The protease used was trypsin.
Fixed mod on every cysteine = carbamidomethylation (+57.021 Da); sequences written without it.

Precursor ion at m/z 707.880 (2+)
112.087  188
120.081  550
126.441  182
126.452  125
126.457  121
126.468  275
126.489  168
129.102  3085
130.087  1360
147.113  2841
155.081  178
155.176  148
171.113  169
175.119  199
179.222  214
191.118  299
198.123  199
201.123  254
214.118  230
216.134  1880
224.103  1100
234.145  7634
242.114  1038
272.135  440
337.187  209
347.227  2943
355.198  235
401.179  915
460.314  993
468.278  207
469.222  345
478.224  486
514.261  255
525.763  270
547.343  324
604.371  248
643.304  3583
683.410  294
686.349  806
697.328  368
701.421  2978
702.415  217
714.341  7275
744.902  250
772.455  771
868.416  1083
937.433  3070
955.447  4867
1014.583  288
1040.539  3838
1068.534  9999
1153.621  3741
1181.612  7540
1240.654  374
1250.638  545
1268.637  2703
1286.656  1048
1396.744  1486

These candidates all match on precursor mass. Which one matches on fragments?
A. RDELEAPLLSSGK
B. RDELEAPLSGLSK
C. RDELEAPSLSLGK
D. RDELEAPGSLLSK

RDELEAPGSLLSK, candidate D. Ion matches (b and y): 11 for A, 15 for B, 11 for C and 20 for D.

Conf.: 99%
Marked peaks:
mz,ion
112.087,R-NH3 immonium
129.102,y1-H2O
130.087,y1-NH3
147.113,y1
155.081,int(PG)
201.123,int(SL)
216.134,y2-H2O
224.103,int(PGS-H2O)
234.145,y2
242.114,int(PGS)
272.135,b2
347.227,y3
355.198,int(PGSL)
401.179,b3
460.314,y4
468.278,int(PGSLL)
469.222,b9-H2O²⁺
478.224,b9²⁺
514.261,b4
525.763,b10-H2O²⁺
547.343,y5
604.371,y6
643.304,b5
683.410,y7-H2O
686.349,a6
701.421,y7
714.341,b6
772.455,y8
868.416,b8
937.433,b9-H2O
955.447,b9
1014.583,y10
1040.539,a10
1068.534,b10
1153.621,a11
1181.612,b11
1240.654,y12-H2O
1250.638,b12-H2O
1268.637,b12